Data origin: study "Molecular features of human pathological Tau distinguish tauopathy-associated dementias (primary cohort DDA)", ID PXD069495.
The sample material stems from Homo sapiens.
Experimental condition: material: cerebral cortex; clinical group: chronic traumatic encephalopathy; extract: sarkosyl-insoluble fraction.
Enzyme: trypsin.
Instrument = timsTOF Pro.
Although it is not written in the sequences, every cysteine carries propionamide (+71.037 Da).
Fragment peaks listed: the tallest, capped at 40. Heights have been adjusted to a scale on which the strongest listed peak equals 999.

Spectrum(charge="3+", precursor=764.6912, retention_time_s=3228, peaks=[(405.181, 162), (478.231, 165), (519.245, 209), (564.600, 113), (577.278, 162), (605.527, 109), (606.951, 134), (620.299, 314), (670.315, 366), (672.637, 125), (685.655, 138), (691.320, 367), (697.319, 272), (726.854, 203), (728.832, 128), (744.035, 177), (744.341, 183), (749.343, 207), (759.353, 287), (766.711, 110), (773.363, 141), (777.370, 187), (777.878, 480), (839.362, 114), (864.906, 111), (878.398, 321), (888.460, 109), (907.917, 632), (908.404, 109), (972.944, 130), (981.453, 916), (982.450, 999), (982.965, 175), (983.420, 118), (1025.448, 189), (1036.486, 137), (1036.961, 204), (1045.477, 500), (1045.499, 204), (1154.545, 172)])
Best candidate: TTQFSCTLGEKFEETTADGR
Probability: 0.99
Mods: only the fixed ones; Formula: C96H150N26O37S; Monoisotopic mass: 2291.0376 Da; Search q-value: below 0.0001; Measured neutral mass: 2291.052 Da; Residues whose order the peaks leave open: S5-C6, G9-E10, T16-R20
Explained peaks:
mz,ion
478.231,b4
519.245,y5
577.278,y10++
620.299,y6
670.315,y12++
697.319,y18+++
726.854,y13++
749.343,y7
777.370,y14++
878.398,y8
907.917,y16++
972.944,y17-NH3++
981.453,y17++
1025.448,y9
1036.486,y18-H2O++
1036.961,y18-NH3++
1045.477,y18++